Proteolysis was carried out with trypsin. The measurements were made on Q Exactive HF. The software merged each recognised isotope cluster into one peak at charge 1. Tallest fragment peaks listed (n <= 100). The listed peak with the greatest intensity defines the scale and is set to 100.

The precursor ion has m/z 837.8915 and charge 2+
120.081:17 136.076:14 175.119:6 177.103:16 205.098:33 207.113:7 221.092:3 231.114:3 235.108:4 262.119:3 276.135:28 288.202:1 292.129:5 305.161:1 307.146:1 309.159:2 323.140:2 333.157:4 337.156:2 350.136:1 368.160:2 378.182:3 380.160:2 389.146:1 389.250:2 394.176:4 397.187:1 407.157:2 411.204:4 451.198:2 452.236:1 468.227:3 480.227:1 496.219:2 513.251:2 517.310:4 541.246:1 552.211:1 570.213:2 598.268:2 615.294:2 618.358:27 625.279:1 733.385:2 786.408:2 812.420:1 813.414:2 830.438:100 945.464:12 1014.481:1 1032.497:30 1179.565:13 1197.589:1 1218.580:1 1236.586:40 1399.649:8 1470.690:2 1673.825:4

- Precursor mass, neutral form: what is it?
  The value is 1673.768 Da, the product of (m/z − 1.00728) and 2.

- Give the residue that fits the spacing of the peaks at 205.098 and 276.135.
  The two peaks differ by 71.037; this matches alanine (A), residue mass 71.037.

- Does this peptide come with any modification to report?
  No, nothing to report.

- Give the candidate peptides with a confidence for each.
  GFAYGFSDPDTGATLR, confident, 99%

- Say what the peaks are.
  120.081 = immonium F | 136.076 = immonium Y | 175.119 = y1 | 177.103 = a2 | 205.098 = b2 | 207.113 = internal-AY-CO | 221.092 = internal-YG | 235.108 = internal-AY | 276.135 = b3 | 288.202 = y2 | 292.129 = internal-AYG | 350.136 = internal-FSD | 368.160 = internal-YGF | 389.250 = y3 | 407.157 = internal-GFSD | 468.227 = a5 | 496.219 = b5 | 517.310 = y5 | 618.358 = y6 | 625.279 = b6-H2O | 733.385 = y7 | 812.420 = y8-H2O | 813.414 = y8-NH3 | 830.438 = y8 | 945.464 = y9 | 1014.481 = y10-H2O | 1032.497 = y10 | 1179.565 = y11 | 1218.580 = y12-H2O | 1236.586 = y12 | 1399.649 = y13 | 1470.690 = y14

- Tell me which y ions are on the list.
  y1, y2, y3, y5, y6, y7, y8, y9, y10, y11, y12, y13 and y14.

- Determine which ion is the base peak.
  m/z 830.438 is due to y8, that is, the last 8 residues (PDTGATLR), charge 1+.

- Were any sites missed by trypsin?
  There are none.

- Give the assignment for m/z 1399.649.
  m/z 1399.649 is identified as y13, representing the last 13 residues (YGFSDPDTGATLR), charge 1+.